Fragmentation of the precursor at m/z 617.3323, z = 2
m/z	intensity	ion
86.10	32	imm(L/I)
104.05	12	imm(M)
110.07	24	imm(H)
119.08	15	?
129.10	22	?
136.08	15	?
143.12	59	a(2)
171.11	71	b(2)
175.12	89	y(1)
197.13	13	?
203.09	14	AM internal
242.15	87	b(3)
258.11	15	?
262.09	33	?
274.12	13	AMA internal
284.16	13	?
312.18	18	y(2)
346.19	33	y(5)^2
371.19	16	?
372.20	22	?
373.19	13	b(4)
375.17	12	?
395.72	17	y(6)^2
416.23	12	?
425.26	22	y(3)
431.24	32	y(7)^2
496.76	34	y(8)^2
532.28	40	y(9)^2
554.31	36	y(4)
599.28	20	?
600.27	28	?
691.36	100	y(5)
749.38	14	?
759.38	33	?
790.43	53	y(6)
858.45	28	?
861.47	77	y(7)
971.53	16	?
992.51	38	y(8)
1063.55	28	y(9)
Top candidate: GLAMAVHELHR (confidence 99%)
Modifications: none
Theoretical neutral mass: 1232.6448 Da
Bonds covered: 9 of 10
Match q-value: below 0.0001
Taxon: Frankia alni

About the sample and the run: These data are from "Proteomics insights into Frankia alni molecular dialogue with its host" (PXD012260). Species sampled: Frankia alni ACN14a. The proteins were cleaved with trypsin. Spectra from Q Exactive.